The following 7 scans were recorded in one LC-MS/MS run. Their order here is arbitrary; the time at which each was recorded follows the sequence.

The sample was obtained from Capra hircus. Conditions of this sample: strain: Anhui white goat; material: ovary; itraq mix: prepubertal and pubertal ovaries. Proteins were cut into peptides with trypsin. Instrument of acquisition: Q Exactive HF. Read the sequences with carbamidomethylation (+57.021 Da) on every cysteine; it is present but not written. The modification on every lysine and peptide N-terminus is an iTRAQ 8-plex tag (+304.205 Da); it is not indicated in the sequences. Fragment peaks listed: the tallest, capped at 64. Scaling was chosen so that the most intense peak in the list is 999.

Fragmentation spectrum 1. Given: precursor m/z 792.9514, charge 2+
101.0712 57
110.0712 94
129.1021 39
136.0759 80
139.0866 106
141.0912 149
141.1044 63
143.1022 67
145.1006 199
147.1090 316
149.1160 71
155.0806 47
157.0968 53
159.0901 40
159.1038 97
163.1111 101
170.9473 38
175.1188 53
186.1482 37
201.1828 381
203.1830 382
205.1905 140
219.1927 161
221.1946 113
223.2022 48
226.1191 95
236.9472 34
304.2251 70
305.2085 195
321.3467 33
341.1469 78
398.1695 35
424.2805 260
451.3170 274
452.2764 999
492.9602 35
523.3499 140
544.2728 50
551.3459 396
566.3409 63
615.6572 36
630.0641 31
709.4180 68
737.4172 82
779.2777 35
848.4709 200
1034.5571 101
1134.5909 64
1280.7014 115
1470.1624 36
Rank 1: FVWGPQDK
Certainty: fairly confident, 95%
Peak labels: y1 451.3170, y2 566.3409, y5 848.4709, y6 1034.5571, b1 452.2764, b2 551.3459, b3 737.4172, b7 1134.5909, a1 424.2805, a2 523.3499, a3 709.4180, internal GP 155.0806, internal PQ 226.1191, Q immonium 101.0712, W immonium 159.0901, whole tag 305.2085
tR = 42.1 min

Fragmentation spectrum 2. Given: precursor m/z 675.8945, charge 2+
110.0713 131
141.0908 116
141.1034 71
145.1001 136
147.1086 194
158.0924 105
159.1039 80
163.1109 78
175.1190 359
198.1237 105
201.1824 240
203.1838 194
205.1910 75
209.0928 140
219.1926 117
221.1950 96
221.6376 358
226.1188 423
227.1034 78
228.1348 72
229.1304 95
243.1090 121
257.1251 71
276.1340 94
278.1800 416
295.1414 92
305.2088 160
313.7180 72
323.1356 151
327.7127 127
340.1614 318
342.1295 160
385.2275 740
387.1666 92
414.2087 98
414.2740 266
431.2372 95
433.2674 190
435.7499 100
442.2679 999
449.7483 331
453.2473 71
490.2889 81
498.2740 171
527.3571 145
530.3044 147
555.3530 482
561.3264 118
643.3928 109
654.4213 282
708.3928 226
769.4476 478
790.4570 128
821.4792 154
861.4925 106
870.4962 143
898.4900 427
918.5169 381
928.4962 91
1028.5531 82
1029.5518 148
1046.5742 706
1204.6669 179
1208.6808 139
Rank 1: QGAFLVNAAR
Certainty: confident, 99%
Peak labels: y1 175.1190, y4 431.2372, y5 530.3044, y6 643.3928, y7 790.4570, y8 861.4925, y9 918.5169, b1 433.2674, b2 490.2889, b3 561.3264, b4 708.3928, b5 821.4792, y1-NH3 158.0924, y2-NH3 229.1304, y4-NH3 414.2087
tR = 36.1 min

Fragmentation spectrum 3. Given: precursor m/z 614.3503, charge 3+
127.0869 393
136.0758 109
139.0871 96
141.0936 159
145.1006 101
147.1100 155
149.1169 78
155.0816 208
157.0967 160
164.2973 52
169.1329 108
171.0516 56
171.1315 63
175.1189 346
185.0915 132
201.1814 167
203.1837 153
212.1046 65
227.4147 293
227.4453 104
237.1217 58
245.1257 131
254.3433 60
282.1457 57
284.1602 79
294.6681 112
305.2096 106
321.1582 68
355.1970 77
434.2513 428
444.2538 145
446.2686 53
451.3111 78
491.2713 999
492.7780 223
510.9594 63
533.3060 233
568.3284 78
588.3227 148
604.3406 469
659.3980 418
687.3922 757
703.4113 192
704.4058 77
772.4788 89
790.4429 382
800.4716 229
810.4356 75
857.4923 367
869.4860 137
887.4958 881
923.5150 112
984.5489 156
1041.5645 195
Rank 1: EGPVLGPPSVASALSR
Certainty: confident, 99%
Peak labels: y1 175.1189, y4 446.2686, y5 533.3060, y6 604.3406, y7 703.4113, y8 790.4429, y9 887.4958, y9^2 444.2538, y10 984.5489, y10^2 492.7780, y11 1041.5645, y15^2 704.4058, b1 434.2513, b2 491.2713, b3 588.3227, b4 687.3922, b5 800.4716, b6 857.4923, y2-NH3 245.1257, y9-H2O 869.4860, a4 659.3980, internal GP-CO 127.0869, internal GP 155.0816, internal PS-CO 157.0967, internal PS 185.0915, internal PPS 282.1457, internal PSV 284.1602, internal PSVA 355.1970, whole tag 305.2096
tR = 45.9 min

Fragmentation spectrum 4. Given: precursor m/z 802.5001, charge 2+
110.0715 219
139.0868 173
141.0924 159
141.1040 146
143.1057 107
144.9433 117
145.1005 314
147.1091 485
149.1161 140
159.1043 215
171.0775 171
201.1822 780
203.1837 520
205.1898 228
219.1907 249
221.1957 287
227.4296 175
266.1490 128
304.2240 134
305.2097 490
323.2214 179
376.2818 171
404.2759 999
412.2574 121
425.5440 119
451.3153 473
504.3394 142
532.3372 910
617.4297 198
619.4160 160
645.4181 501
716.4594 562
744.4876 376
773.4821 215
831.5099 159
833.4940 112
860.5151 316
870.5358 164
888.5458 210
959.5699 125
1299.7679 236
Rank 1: VQLVSGPPAK
Certainty: confident, 99%
Peak labels: y1 451.3153, y3 619.4160, y4 716.4594, y5 773.4821, y6 860.5151, y7 959.5699, b1 404.2759, b2 532.3372, b3 645.4181, b4 744.4876, b5 831.5099, b6 888.5458, b6-H2O 870.5358, a1 376.2818, a2 504.3394, a3 617.4297, internal PPA 266.1490, whole tag 305.2097
tR = 37.8 min

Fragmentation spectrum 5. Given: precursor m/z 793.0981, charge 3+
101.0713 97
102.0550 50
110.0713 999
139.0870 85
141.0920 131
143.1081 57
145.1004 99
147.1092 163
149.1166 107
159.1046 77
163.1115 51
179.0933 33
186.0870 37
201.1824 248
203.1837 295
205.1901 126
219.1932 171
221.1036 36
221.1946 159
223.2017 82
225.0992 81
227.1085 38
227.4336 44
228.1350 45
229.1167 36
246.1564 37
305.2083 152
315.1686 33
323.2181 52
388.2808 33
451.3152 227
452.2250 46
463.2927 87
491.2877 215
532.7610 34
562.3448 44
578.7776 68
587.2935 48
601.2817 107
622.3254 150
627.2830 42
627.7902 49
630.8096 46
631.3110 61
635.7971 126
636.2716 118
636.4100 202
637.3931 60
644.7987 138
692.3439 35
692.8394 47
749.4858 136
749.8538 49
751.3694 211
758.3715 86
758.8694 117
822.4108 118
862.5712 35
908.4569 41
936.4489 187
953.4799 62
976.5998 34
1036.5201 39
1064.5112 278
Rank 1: WMEANQHSLNILGQK
Certainty: confident, 99%
Peak labels: y1 451.3152, y3 636.4100, y4 749.4858, y5 862.5712, y6 976.5998, b1 491.2877, b2 622.3254, b3 751.3694, b4 822.4108, b5 936.4489, b6 1064.5112, b7^2 601.2817, b8^2 644.7987, b10^2 758.3715, y2-NH3 562.3448, b8-H2O^2 635.7971, b9-H2O^2 692.3439, b9-NH3^2 692.8394, b10-NH3^2 749.8538, a1 463.2927, a5 908.4569, internal AN 186.0870, internal LN 228.1350, internal HSLN 452.2250, Q immonium 101.0713, E immonium 102.0550, H immonium 110.0713, whole tag 305.2083, b10^2 isotope 758.8694
tR = 45.2 min

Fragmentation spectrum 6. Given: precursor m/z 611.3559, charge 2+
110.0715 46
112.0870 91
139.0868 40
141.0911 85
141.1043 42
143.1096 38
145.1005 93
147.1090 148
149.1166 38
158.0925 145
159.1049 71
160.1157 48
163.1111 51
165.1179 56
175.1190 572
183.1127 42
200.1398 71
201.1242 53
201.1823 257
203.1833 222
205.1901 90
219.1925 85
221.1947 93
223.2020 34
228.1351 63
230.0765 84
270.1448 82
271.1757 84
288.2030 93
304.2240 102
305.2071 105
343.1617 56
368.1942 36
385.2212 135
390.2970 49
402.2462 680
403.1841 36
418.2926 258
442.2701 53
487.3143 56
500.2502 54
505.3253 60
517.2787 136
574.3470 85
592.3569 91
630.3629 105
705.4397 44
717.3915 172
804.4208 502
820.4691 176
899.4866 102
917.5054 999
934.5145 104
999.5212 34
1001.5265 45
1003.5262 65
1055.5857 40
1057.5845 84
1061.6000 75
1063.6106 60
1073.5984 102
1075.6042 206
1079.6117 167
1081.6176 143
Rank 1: LSSLDNLR
Certainty: confident, 99%
Peak labels: y1 175.1190, y2 288.2030, y3 402.2462, y4 517.2787, y5 630.3629, y6 717.3915, y7 804.4208, b1 418.2926, b2 505.3253, b3 592.3569, b4 705.4397, b5 820.4691, b6 934.5145, y1-NH3 158.0925, y2-NH3 271.1757, y3-NH3 385.2212, y4-NH3 500.2502, b2-H2O 487.3143, b3-H2O 574.3470, b6-NH3 917.5054, a1 390.2970, internal SL-H2O 183.1127, internal NL-CO 200.1398, internal SL 201.1242, internal NL 228.1351, internal DN 230.0765, internal LDN 343.1617, internal SSLD 403.1841, R-NH3 immonium 112.0870
tR = 41.6 min

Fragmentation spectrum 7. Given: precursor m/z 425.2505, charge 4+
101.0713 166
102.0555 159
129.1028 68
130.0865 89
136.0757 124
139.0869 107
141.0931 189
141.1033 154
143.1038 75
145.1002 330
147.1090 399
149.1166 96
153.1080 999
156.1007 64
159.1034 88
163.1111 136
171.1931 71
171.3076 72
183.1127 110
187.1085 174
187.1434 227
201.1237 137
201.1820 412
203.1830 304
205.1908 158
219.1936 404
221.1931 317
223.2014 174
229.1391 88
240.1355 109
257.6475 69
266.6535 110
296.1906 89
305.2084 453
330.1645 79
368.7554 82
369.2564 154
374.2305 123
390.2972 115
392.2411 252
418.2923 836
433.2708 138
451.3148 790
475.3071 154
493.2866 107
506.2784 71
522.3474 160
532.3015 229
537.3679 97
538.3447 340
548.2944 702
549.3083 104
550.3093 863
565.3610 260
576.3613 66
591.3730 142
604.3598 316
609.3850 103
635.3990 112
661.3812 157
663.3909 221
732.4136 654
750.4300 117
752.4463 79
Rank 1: QDLATLDVSK
Certainty: confident, 99%
Peak labels: y1 451.3148, y2 538.3447, y4 752.4463, b1 433.2708, b2 548.2944, b3 661.3812, b4 732.4136, Q immonium 101.0713, whole tag 305.2084
tR = 38.3 min